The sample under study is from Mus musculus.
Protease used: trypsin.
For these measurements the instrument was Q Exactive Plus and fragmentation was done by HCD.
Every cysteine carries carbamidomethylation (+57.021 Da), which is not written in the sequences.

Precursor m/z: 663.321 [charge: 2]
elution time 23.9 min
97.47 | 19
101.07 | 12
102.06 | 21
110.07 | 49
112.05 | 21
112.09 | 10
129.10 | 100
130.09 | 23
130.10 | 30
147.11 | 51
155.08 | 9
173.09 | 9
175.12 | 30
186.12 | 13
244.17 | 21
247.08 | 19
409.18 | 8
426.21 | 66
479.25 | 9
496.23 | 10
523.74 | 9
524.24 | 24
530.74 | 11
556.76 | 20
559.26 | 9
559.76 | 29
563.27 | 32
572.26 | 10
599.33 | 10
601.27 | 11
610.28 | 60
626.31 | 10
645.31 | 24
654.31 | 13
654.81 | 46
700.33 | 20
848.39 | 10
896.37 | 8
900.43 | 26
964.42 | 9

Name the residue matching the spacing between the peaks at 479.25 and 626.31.
Observed difference: 147.06. Matching residue: phenylalanine (F). Residue mass: 147.07.

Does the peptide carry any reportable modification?
No, none.

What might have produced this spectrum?
RGPDHHFSGSTK (confidence 0.99)

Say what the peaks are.
imm H = 110.07 | imm R-NH3 = 112.09 | y1-H2O = 129.10 | y1-NH3 = 130.09 | y1 = 147.11 | GP internal = 155.08 | b4-NH3 = 409.18 | b4 = 426.21 | y5 = 479.25 | b9++ = 496.23 | b10-H2O++ = 530.74 | y10++ = 556.76 | b5 = 563.27 | y6 = 626.31 | parent-H2O++ = 654.31 | parent-NH3++ = 654.81 | b6 = 700.33 | y8 = 900.43

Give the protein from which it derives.
Metabotropic glycine receptor (Gpr158, Q8C419), residues 372 to 383.

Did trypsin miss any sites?
1 missed, following R1.